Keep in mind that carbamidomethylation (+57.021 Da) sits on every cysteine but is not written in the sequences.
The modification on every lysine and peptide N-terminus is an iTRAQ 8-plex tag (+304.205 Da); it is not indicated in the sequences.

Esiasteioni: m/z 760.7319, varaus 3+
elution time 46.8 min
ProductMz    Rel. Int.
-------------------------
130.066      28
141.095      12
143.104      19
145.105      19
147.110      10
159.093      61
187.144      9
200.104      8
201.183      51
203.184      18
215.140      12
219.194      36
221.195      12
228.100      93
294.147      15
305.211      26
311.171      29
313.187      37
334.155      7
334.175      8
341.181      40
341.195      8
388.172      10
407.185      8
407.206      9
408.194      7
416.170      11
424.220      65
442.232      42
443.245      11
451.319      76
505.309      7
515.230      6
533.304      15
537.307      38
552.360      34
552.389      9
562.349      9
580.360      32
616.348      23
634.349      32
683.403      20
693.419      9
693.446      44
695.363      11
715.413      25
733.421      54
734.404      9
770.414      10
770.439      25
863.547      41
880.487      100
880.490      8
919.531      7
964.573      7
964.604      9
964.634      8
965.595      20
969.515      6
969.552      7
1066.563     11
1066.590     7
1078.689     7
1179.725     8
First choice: PMTVFWSSAAQSMTK
Certainty: 0.99
Calculated monoisotopic mass: 2279.1904 Da; Precursor mass error: -7.2 ppm; Share of listed intensity explained: 36%
Peak labels: {"451.319": "y1 +K", "552.360": "y2 +T", "683.403": "y3 +M", "770.439": "y4 +S", "533.304": "b2 +PM", "634.349": "b3 +T", "733.421": "b4 +V", "880.490": "b5 +F", "1066.563": "b6 +W", "880.487": "y5-18", "616.348": "b3-18", "715.413": "b4-18", "505.309": "a2", "159.093": "Imm-W", "305.211": "tag ion"}

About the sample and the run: Material from Arachis hypogaea was analysed. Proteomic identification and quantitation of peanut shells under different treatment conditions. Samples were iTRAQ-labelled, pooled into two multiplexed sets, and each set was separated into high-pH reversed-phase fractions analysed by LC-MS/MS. Sample details: run type: fraction series; material: shell; extract: high-pH reversed-phase peptide fraction; itraq channels: mixed treatment conditions. The proteins were cleaved with trypsin. Source instrument: TripleTOF 5600.